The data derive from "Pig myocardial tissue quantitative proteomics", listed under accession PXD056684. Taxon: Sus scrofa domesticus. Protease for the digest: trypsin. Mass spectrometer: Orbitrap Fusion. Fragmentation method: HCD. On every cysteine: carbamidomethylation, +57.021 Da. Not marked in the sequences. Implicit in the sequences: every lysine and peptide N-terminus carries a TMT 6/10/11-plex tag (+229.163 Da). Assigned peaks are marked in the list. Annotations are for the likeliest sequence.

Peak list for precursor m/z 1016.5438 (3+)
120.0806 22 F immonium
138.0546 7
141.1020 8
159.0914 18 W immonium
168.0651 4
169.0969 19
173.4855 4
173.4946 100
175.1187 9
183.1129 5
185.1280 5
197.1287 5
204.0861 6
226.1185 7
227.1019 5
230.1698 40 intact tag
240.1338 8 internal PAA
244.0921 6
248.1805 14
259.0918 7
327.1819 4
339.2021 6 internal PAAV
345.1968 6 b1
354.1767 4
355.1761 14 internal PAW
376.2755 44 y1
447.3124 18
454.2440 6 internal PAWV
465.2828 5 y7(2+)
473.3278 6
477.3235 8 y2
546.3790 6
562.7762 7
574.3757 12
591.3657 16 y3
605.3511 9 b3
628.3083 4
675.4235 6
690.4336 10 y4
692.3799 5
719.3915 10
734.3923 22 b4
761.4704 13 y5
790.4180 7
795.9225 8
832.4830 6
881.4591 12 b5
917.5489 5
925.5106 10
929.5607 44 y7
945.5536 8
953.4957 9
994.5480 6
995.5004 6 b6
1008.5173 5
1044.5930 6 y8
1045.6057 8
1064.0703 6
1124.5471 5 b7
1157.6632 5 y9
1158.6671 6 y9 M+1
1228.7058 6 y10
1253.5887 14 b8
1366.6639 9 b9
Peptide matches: {"DFIEFNEEIPAWVALDPAAVNTK": 0.99}
Mods: only the fixed ones
Monoisotopic mass: 3046.6057 Da
Error: +1.3 ppm
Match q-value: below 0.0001
Precursor neutral mass: 3046.610 Da
Residues whose order the peaks leave open: F2-I3, P10-V13, P17-A18